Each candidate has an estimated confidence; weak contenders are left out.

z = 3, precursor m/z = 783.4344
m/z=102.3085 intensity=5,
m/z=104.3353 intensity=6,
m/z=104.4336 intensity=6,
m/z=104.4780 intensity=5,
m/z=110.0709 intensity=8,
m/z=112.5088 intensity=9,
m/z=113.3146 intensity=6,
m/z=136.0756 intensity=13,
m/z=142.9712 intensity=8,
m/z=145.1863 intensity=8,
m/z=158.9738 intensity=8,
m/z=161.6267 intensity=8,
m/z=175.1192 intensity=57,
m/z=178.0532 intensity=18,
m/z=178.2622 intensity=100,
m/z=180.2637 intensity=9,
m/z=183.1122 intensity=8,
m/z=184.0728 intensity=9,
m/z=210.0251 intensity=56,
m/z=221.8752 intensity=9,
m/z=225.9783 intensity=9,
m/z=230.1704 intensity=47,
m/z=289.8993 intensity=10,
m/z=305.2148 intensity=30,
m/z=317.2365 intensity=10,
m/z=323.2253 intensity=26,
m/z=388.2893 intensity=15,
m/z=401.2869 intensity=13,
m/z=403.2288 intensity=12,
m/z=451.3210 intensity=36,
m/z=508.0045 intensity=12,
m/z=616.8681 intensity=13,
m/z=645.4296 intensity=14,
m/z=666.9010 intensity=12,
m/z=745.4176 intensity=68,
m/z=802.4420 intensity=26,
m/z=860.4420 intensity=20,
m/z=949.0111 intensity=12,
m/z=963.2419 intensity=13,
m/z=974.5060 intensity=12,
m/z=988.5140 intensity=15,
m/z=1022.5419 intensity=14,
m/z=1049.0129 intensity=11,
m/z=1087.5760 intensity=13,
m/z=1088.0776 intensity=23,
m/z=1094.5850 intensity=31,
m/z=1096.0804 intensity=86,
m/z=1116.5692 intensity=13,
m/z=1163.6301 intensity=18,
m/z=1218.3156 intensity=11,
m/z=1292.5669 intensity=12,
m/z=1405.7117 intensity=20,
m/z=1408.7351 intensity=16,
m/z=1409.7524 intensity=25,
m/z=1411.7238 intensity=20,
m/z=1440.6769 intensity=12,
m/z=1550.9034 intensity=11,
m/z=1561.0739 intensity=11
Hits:
1) (+304.21)-FK(+304.21)GYQQQDSQELLR - near certain, 99%
Chemical formula: C92[13C]14H168N24[15N]4O31
Monoisotopic mass: 2347.2781 Da
Share of listed intensity explained: 30%
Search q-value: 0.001
Annotated peaks:
745.4176 → y6
175.1192 → y1
305.2148 → cleaved tag
802.4420 → b8++
1088.0776 → b13++ isotope
860.4420 → y7
988.5140 → y8
1022.5419 → b12-NH3++
616.8681 → b5++
401.2869 → y3
1116.5692 → y9
136.0756 → imm(Y)
1087.5760 → b13++
974.5060 → b11++
949.0111 → y13++

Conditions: The biological material was derived from Mus musculus. Experimental condition: material: heart. Protein digestion was performed with trypsin. For these measurements the instrument was Orbitrap Fusion Lumos and fragmentation was done by HCD.